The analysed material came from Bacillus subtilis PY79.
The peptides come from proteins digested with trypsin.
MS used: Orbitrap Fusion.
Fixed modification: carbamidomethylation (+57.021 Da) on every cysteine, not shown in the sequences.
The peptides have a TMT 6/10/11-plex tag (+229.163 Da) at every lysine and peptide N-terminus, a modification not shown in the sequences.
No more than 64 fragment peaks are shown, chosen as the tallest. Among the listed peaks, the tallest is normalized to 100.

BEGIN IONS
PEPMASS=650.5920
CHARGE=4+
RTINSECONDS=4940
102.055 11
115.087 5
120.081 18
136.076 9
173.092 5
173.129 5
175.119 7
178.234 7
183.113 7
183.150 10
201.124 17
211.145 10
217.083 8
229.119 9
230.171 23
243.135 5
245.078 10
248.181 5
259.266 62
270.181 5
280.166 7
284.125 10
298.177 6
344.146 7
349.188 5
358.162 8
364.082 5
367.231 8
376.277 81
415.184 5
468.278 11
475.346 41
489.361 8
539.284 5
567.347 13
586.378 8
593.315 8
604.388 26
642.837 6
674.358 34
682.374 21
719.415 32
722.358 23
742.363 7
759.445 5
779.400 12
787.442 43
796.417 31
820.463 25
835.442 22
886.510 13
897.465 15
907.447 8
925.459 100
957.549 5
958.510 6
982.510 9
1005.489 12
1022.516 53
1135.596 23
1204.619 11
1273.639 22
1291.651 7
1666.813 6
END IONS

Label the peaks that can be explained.
376.277 (y1 +K), 475.346 (y2 +V), 604.388 (y3 +E), 719.415 (y4 +D), 820.463 (y5 +T), 367.231 (b1 +H), 468.278 (b2 +T), 567.347 (b3 +V), 682.374 (b4 +D), 796.417 (b5 +N), 925.459 (b6 +E), 1022.516 (b7 +P), 1135.596 (b8 +L), 1666.813 (b13), 586.378 (y3-H2O), 907.447 (b6-H2O), 1005.489 (b7-NH3), 1204.619 (b9-H2O), 1291.651 (b10-H2O), 897.465 (a6), 173.129 (internal TV-CO), 183.113 (internal TV-H2O), 183.150 (internal PL-CO), 201.124 (internal TV), 211.145 (internal PL), 217.083 (internal TD), 229.119 (internal DL), 243.135 (internal LE), 245.078 (internal ED), 280.166 (internal PLS-H2O), 298.177 (internal PLS), 344.146 (internal DEV), 358.162 (internal LED), 102.055 (Imm-E), 230.171 (whole tag)

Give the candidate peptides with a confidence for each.
1. HTVDNEPLSSLEDLTDEVK (0.99)

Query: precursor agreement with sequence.
Expected m/z 650.5930; deviation -1.6 ppm.